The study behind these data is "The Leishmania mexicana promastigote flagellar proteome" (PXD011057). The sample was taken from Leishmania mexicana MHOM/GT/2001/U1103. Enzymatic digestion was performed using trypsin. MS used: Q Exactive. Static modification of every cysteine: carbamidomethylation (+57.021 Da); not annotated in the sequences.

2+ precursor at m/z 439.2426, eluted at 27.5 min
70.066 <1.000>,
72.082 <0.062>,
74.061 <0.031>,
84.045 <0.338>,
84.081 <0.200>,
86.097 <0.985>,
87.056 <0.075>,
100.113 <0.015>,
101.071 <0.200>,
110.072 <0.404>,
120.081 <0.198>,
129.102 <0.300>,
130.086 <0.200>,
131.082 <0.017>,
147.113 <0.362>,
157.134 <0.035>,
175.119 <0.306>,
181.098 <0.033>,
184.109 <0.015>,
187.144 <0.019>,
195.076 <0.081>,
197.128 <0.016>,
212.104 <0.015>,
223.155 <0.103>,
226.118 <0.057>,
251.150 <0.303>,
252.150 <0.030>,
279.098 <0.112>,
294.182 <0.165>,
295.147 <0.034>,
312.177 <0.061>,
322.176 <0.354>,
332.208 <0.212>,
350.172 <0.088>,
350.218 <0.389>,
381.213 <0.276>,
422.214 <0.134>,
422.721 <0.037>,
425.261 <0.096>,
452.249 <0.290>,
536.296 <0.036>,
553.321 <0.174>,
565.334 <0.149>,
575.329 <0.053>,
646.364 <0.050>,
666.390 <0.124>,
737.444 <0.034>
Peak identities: [(70.07, "P immonium"), (86.10, "L/I immonium"), (147.11, "y1"), (129.10, "y1-H2O"), (452.25, "y4"), (381.21, "y3"), (84.08, "K-NH3 immonium"), (130.09, "y1-NH3"), (120.08, "F immonium"), (294.18, "y2"), (565.33, "y5"), (666.39, "y6"), (195.08, "b2-NH3"), (87.06, "a1"), (74.06, "T immonium"), (184.11, "a2"), (212.10, "b2")]
Assignment: NPTLASFK
Conf.: very high
Other contenders: nothing close
Error: +0.1 ppm | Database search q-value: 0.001 | Protein's organism: Leishmania mexicana | Precursor neutral mass: 876.471 Da
Probable second peptide in the scan: HLVPQALQLHR (3+), giving y1 175.12, b2 251.15, y2 312.18, b3 350.22, y3 425.26, y4 553.32, b5 575.33, b6 646.36, y6 737.44